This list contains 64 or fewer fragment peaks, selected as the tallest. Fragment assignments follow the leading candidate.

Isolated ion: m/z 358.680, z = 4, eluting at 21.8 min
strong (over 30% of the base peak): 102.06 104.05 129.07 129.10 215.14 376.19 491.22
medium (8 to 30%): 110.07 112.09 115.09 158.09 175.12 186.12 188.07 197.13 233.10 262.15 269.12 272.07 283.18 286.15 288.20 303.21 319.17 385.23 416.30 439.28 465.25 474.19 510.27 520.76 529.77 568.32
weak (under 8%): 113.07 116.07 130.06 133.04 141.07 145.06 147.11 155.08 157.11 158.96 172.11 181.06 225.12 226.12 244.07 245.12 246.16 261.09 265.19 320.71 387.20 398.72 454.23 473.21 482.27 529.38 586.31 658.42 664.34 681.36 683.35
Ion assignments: 102.06: immonium E, 104.05: immonium M, 112.09: immonium R-NH3, 145.06: int GS, 155.08: int PG, 157.11: y1-H2O, 158.09: y1-NH3, 175.12: y1, 186.12: int GK, 226.12: y7³⁺, 233.10: a2, 245.12: y2-NH3, 261.09: b2, 262.15: y2, 283.18: int PGK, 286.15: int ER, 319.17: y3, 376.19: y4, 387.20: y8²⁺, 439.28: int RPGK, 465.25: y9²⁺, 473.21: y5-H2O, 474.19: y5-NH3, 491.22: y5, 520.76: y10-H2O²⁺, 529.77: y10²⁺, 586.31: y11²⁺
Rank 1: MELERPGKDGGSR - 99%
PTMs: none; Explained intensity: 55%; Cleavages seen: 10 of 12; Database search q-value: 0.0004; Measured neutral mass: 1430.691 Da

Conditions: In terms of species, the sample is from Mus musculus. The study used heparin affinity proteomics to identify heparin-binding proteins in pancreas and plasma of normal mice and mice with caerulein-induced acute pancreatitis. This dataset covers the heparin-bound fraction of plasma from normal mice and mice with acute pancreatitis. Recorded for this sample: strain: CD1; material: plasma; extract: heparin-bound fraction; health: normal pancreas. Enzyme: trypsin. The data come from Q Exactive.